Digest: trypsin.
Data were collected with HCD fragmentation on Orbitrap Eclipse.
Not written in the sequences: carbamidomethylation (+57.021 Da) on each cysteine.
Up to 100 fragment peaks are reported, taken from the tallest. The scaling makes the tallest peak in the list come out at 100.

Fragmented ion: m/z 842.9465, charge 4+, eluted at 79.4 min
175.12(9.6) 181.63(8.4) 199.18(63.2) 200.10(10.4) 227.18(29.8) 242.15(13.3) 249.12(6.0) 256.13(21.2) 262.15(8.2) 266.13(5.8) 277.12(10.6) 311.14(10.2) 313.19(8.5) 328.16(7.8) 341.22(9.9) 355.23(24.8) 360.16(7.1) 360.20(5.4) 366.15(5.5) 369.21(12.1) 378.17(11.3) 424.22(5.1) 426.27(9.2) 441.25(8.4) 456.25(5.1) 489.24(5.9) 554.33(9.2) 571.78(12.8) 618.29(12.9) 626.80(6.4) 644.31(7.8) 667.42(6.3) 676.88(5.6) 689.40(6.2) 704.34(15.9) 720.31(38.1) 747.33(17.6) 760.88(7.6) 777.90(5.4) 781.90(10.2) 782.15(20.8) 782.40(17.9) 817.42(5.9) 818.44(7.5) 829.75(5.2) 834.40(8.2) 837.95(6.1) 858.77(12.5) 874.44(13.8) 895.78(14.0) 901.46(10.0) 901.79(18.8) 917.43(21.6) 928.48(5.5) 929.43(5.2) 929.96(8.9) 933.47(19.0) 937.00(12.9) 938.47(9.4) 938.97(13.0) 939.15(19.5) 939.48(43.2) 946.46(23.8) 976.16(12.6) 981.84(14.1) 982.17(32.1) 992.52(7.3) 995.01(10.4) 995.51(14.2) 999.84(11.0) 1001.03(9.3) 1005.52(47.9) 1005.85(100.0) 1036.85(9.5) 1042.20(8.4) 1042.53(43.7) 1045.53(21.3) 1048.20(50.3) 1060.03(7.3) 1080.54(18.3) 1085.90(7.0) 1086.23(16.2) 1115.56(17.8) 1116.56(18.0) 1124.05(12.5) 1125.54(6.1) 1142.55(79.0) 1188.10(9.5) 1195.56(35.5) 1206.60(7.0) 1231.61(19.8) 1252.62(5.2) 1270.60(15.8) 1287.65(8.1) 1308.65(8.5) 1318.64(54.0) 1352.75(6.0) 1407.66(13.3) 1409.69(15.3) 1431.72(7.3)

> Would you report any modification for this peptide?
No, none.

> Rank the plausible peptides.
{"LLQAQLQAQKEELQNLLHQPQGLEEENAR": 0.99}

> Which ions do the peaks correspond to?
{"y(1) +R": 175.12, "y(3) +NA": 360.20, "y(4) +E": 489.24, "y(5) +E": 618.29, "y(6) +E": 747.33, "y(8) +GL": 917.43, "y(10) +PQ": 1142.55, "y(10)²⁺": 571.78, "y(11) +Q": 1270.60, "y(12) +H": 1407.66, "y(12)²⁺": 704.34, "y(13)²⁺ +L": 760.88, "y(14)²⁺ +L": 817.42, "y(15)²⁺ +N": 874.44, "y(16)²⁺ +Q": 938.47, "y(17)²⁺ +L": 995.01, "y(19)²⁺ +EE": 1124.05, "y(20)²⁺ +K": 1188.10, "y(22)²⁺ +AQ": 1287.65, "y(22)³⁺": 858.77, "y(23)³⁺ +Q": 901.46, "y(24)³⁺ +L": 939.15, "y(25)³⁺ +Q": 981.84, "y(26)³⁺ +A": 1005.52, "y(27)³⁺ +Q": 1048.20, "y(28)³⁺ +L": 1085.90, "b(2) +LL": 227.18, "b(3) +Q": 355.23, "b(4) +A": 426.27, "b(5) +Q": 554.33, "b(6) +L": 667.42, "y(11)-H2O²⁺": 626.80, "y(16)-NH3²⁺": 929.96, "a(2)": 199.18, "LQA internal": 313.19, "QAQ internal": 328.16, "NLL internal": 341.22, "LQAQ internal": 441.25, "y(23)³⁺ isotope": 901.79, "y(16)²⁺ isotope": 938.97, "y(24)³⁺ isotope": 939.48, "y(25)³⁺ isotope": 982.17, "y(17)²⁺ isotope": 995.51, "y(26)³⁺ isotope": 1005.85, "y(28)³⁺ isotope": 1086.23}
Probable co-eluting peptide: SPAISWVNNLEVDSR (2+), giving b(3) 256.13, y(2) 262.15, b(4) 369.21, b(5) 456.25, y(8) 946.46, y(9) 1045.53, y(10) 1231.61, y(11) 1318.64, y(12) 1431.72